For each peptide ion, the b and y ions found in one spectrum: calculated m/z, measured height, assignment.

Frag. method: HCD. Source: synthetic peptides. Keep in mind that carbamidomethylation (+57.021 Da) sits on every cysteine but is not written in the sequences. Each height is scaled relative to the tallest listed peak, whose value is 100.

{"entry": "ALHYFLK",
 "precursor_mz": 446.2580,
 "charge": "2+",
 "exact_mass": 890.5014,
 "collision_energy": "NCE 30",
 "peaks": [[147.1128, 54, "y1"], [185.1284, 8, "b2"], [260.1969, 16, "y2"], [322.1874, 29, "b3"], [354.1974, 100, "y5^2"], [407.2653, 18, "y3"], [410.7394, 18, "y6^2"], [485.2507, 17, "b4"], [570.3286, 35, "y4"], [632.3191, 22, "b5"], [707.3875, 44, "y5"], [745.4032, 8, "b6"], [820.4716, 4, "y6"]]}

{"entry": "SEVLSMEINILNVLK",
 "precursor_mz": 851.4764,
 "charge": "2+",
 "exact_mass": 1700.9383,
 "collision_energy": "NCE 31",
 "peaks": [[147.1128, 9, "y1"], [217.0819, 100, "b2"], [260.1969, 9, "y2"], [316.1503, 81, "b3"], [359.2653, 7, "y3"], [429.2344, 6, "b4"], [473.3082, 30, "y4"], [586.3923, 24, "y5"], [813.5193, 29, "y7"], [926.6033, 30, "y8"], [1055.6459, 43, "y9"], [1186.6864, 24, "y10"], [1273.7184, 57, "y11"], [1386.8025, 19, "y12"]]}

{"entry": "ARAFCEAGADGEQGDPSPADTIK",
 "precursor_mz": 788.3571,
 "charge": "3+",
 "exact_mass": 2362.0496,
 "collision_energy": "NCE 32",
 "peaks": [[147.1128, 9, "y1"], [322.6843, 8, "y6^2"], [361.2445, 10, "y3"], [414.7267, 12, "y8^2"], [446.2510, 6, "b4"], [606.2817, 10, "b5"], [644.3614, 50, "y6"], [710.7991, 6, "b14^2"], [731.3934, 15, "y7"], [735.3243, 22, "b6"], [779.3550, 7, "y16^2"], [806.3614, 28, "b7"], [828.4462, 100, "y8"], [863.3829, 26, "b8"], [934.4200, 25, "b9"], [943.4731, 11, "y9"], [1000.4946, 32, "y10"], [1049.4469, 30, "b10"], [1106.4684, 19, "b11"], [1235.5110, 27, "b12"], [1535.6179, 10, "b15"]]}

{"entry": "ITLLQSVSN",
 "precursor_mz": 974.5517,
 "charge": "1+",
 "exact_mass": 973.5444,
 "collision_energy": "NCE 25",
 "peaks": [[133.0608, 2, "y1"], [215.1390, 15, "b2"], [220.0928, 15, "y2"], [319.1612, 4, "y3"], [328.2231, 57, "b3"], [406.1932, 14, "y4"], [441.3072, 68, "b4"], [534.2518, 89, "y5"], [569.3657, 100, "b5"], [647.3359, 39, "y6"], [656.3978, 69, "b6"], [755.4662, 91, "b7"], [760.4199, 20, "y7"], [842.4982, 33, "b8"], [861.4677, 5, "y8"]]}

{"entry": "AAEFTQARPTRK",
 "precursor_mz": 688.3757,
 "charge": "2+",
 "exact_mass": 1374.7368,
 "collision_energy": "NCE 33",
 "peaks": [[143.0815, 29, "b2"], [147.1128, 9, "y1"], [272.1241, 40, "b3"], [419.1925, 9, "b4"], [501.3144, 47, "y4"], [520.2402, 11, "b5"], [537.2723, 6, "b10^2"], [552.8173, 74, "y9^2"], [615.3229, 100, "b11^2"], [648.2988, 7, "b6"], [728.4526, 6, "y6"], [875.4370, 37, "b8"]]}

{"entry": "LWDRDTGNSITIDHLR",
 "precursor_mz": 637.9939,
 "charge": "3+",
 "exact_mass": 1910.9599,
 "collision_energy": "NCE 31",
 "peaks": [[175.1190, 8, "y1"], [213.1346, 3, "y3^2"], [270.6481, 3, "y4^2"], [288.2030, 4, "y2"], [300.1707, 4, "b2"], [327.1901, 6, "y5^2"], [377.7140, 19, "y6^2"], [425.2619, 23, "y3"], [434.2560, 5, "y7^2"], [477.7720, 5, "y8^2"], [479.7225, 8, "b8^2"], [523.2385, 17, "b9^2"], [540.2889, 29, "y4"], [571.2987, 3, "b4"], [630.3044, 6, "b11^2"], [653.3729, 30, "y5"], [686.3256, 3, "b5"], [749.3920, 1, "y13^2"], [754.4206, 100, "y6"], [787.3734, 2, "b6"], [806.9055, 10, "y14^2"], [812.8893, 1, "b14^2"], [844.3948, 7, "b7"], [867.5047, 11, "y7"], [899.9452, 9, "y15^2"], [954.5367, 5, "y8"], [958.4377, 14, "b8"], [1045.4697, 35, "b9"], [1158.5538, 5, "b10"], [1259.6014, 3, "b11"]]}

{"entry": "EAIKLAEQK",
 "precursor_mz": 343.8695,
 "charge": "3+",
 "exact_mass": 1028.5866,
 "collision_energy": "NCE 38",
 "peaks": [[147.1128, 100, "y1"], [201.0870, 41, "b2"], [275.1714, 96, "y2"], [278.1787, 5, "b5^2"], [314.1711, 18, "b3"], [404.2140, 24, "y3"], [442.2660, 9, "b4"], [475.2511, 71, "y4"], [588.3351, 70, "y5"], [716.4301, 19, "y6"]]}

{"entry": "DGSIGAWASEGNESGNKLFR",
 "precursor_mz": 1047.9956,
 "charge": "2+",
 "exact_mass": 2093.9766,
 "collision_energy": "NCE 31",
 "peaks": [[173.0557, 3, "b2"], [175.1190, 14, "y1"], [260.0877, 32, "b3"], [322.1874, 17, "y2"], [373.1718, 3, "b4"], [430.1932, 9, "b5"], [435.2714, 18, "y3"], [501.2303, 21, "b6"], [561.2885, 2, "y10^2"], [563.3664, 7, "y4"], [677.4093, 4, "y5"], [687.3097, 18, "b7"], [704.8444, 15, "y13^2"], [734.4308, 11, "y6"], [758.3468, 15, "b8"], [797.8840, 39, "y14^2"], [821.4628, 27, "y7"], [833.4026, 17, "y15^2"], [845.3788, 3, "b9"], [861.9133, 40, "y16^2"], [918.4554, 18, "y17^2"], [950.5054, 12, "y8"], [961.9714, 7, "y18^2"], [974.4214, 2, "b10"], [990.4821, 22, "y19^2"], [1064.5483, 13, "y9"], [1121.5698, 61, "y10"], [1250.6124, 28, "y11"], [1337.6444, 100, "y12"], [1408.6815, 91, "y13"], [1594.7609, 45, "y14"], [1665.7980, 8, "y15"], [1722.8195, 22, "y16"]]}

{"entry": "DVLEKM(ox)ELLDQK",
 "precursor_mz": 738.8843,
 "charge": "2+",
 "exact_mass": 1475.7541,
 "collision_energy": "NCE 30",
 "peaks": [[147.1128, 33, "y1"], [215.1026, 96, "b2"], [275.1714, 100, "y2"], [328.1867, 44, "b3"], [390.1983, 53, "y3"], [457.2293, 30, "b4"], [487.7468, 2, "b8^2"], [503.2824, 28, "y4"], [510.7733, 17, "y8^2"], [575.2946, 27, "y9^2"], [585.3243, 7, "b5"], [616.3665, 18, "y5"], [631.8367, 94, "y10^2"], [681.3708, 34, "y11^2"], [732.3597, 12, "b6"], [745.4091, 19, "y6"], [861.4022, 20, "b7"], [892.4445, 42, "y7"], [974.4863, 24, "b8"], [1020.5394, 47, "y8"], [1087.5704, 20, "b9"], [1149.5820, 48, "y9"], [1202.5973, 52, "b10"], [1262.6660, 17, "y10"], [1330.6559, 4, "b11"]]}

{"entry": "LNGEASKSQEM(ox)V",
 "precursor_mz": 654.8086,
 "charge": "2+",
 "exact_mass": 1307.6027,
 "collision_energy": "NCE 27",
 "peaks": [[228.1343, 66, "b2"], [265.1216, 36, "y2"], [285.1557, 22, "b3"], [369.1786, 15, "y6^2"], [394.1642, 9, "y3"], [414.1983, 15, "b4"], [522.7515, 7, "b10^2"], [572.2675, 7, "b6"], [596.2692, 16, "b11^2"], [598.2666, 9, "y11^2"], [609.2549, 10, "y5"], [737.3498, 18, "y6"], [824.3818, 52, "y7"], [895.4189, 89, "y8"], [915.4531, 15, "b9"], [1024.4615, 16, "y9"], [1044.4956, 18, "b10"], [1081.4830, 100, "y10"], [1195.5260, 13, "y11"]]}